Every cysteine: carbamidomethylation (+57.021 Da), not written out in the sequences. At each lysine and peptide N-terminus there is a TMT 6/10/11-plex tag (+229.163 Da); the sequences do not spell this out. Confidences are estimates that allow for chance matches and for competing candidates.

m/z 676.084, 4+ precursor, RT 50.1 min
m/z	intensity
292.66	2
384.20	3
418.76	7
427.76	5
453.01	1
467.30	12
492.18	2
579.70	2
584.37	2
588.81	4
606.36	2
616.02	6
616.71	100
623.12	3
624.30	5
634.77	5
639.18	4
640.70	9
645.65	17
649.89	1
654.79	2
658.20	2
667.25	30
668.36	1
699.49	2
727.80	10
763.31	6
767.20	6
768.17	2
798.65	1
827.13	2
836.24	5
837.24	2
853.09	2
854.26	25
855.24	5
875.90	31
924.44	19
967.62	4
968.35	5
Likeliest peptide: VYFQSPPGAAGEGPGGADDDGPVRR
Confidence in the match: secure
Modifications: only the fixed ones
Chemical formula: C114[13C]4H178N33[15N]O39
Explained intensity: 69%
Bonds covered: 9 of 24
Observed mass: 2700.307 Da
Order not fixed by the main ion series: V1-Y2, P7-A9, G11-E12, P14-R25
Matched peaks: 492.18 (b2) | 606.36 (y12²⁺) | 616.71 (y20³⁺) | 634.77 (y13²⁺) | 639.18 (b3) | 645.65 (y21³⁺) | 727.80 (y15²⁺) | 763.31 (y16²⁺) | 767.20 (b4) | 768.17 (b4+i) | 836.24 (b5-H2O) | 837.24 (b5-H2O+i) | 854.26 (b5) | 855.24 (b5+i) | 875.90 (y19²⁺) | 924.44 (y20²⁺)

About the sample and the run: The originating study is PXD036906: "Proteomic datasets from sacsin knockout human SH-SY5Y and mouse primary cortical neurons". In terms of species, the sample is from Mus musculus. Enzyme: trypsin. The experiment used CID for fragmentation. Expect fragment mass errors of up to 0.5 m/z.